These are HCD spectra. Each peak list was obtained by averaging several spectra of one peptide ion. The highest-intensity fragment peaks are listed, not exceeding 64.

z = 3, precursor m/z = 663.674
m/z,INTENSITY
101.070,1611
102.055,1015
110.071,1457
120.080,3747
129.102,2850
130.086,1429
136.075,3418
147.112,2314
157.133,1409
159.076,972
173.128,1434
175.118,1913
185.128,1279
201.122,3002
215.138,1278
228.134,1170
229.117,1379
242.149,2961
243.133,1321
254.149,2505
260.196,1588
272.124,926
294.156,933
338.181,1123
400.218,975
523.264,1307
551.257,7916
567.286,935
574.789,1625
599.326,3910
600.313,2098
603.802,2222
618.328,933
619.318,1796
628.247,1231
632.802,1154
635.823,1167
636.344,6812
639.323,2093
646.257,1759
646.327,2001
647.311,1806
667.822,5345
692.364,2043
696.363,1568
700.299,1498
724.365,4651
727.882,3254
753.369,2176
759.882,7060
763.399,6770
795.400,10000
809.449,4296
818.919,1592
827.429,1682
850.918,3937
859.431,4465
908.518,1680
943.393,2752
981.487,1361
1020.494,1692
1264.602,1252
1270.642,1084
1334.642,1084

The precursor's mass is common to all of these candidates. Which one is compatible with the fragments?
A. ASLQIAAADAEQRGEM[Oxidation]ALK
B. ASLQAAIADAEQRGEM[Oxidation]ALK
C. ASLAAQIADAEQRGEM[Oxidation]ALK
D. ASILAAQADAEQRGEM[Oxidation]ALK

Chosen: B (ASLQAAIADAEQRGEM[Oxidation]ALK). How many b and y ions match? 9 for A, 11 for B, 8 for C and 7 for D.

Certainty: firm
Peaks accounted for: immonium Q at 101.070; immonium E at 102.055; y_1-18 at 129.102; y_1-17 at 130.086; y_1 at 147.112; b_2 at 159.076; b_3-18 at 254.149; y_2 at 260.196; b_4 at 400.218; y_10^2+ at 574.789; y_12-64^2+ at 635.823; y_6-18 at 646.327; y_6-17 at 647.311; y_12^2+ at 667.822; y_13-64^2+ at 692.364; y_13^2+ at 724.365; y_14-64^2+ at 727.882; y_14^2+ at 759.882; y_15-64^2+ at 763.399; y_15^2+ at 795.400; y_16-64^2+ at 827.429; y_16-17^2+ at 850.918; y_16^2+ at 859.431; y_12-64 at 1270.642; y_12 at 1334.642